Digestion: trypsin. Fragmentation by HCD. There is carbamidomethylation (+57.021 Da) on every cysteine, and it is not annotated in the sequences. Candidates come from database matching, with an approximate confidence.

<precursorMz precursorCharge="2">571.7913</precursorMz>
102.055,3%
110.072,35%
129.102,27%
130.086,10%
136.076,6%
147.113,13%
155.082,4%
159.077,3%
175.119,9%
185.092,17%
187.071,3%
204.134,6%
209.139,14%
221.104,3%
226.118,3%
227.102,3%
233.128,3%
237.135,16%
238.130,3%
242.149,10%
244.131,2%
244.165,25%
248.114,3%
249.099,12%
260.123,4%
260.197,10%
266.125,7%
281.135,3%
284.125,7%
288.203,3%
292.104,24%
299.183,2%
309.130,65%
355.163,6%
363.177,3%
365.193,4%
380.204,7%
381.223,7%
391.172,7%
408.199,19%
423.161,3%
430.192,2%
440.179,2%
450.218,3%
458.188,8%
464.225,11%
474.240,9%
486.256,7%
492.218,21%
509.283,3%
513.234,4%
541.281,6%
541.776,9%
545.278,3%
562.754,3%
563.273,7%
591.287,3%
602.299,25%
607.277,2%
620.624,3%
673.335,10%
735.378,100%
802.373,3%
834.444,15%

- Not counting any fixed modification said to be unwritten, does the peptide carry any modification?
  Yes, this peptide has carbamylation on the N-terminus.

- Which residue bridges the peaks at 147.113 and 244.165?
  A difference of 97.052 is observed; it matches proline (P), residue mass 97.053.

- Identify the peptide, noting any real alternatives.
  [+43.0058]-QHVPEQHPK
Certainty: almost certain

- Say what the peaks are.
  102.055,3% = immonium E
110.072,35% = immonium H
129.102,27% = y1-H2O
130.086,10% = y1-NH3
136.076,6% = unknown
147.113,13% = y1
155.082,4% = unknown
159.077,3% = unknown
175.119,9% = unknown
185.092,17% = unknown
187.071,3% = unknown
204.134,6% = unknown
209.139,14% = int(HV-CO)
221.104,3% = unknown
226.118,3% = unknown
227.102,3% = int(PE)
233.128,3% = unknown
237.135,16% = int(HV)
238.130,3% = int(QH-CO)
242.149,10% = unknown
244.131,2% = unknown
244.165,25% = y2
248.114,3% = unknown
249.099,12% = unknown
260.123,4% = unknown
260.197,10% = unknown
266.125,7% = int(QH)
281.135,3% = a2
284.125,7% = unknown
288.203,3% = unknown
292.104,24% = b2-NH3
299.183,2% = unknown
309.130,65% = b2
355.163,6% = int(PEQ)
363.177,3% = int(QHP)
365.193,4% = unknown
380.204,7% = a3
381.223,7% = y3
391.172,7% = b3-NH3
408.199,19% = b3
423.161,3% = unknown
430.192,2% = unknown
440.179,2% = unknown
450.218,3% = unknown
458.188,8% = unknown
464.225,11% = unknown
474.240,9% = unknown
486.256,7% = y8^2+
492.218,21% = int(PEQH)
509.283,3% = y4
513.234,4% = unknown
541.281,6% = unknown
541.776,9% = unknown
545.278,3% = unknown
562.754,3% = unknown
563.273,7% = p-NH3^2+
591.287,3% = unknown
602.299,25% = unknown
607.277,2% = unknown
620.624,3% = unknown
673.335,10% = unknown
735.378,100% = y6
802.373,3% = unknown
834.444,15% = y7

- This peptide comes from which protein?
  Protein unc-45 homolog A (UNC45A, Q9H3U1), residues 618 to 626.

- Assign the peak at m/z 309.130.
  The ion at m/z 309.130 is b2, corresponding to the first 2 residues (QH), charge 1+.

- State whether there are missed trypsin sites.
  No missed sites.

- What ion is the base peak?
  m/z 735.378: y6, the last 6 residues (PEQHPK), charge 1+.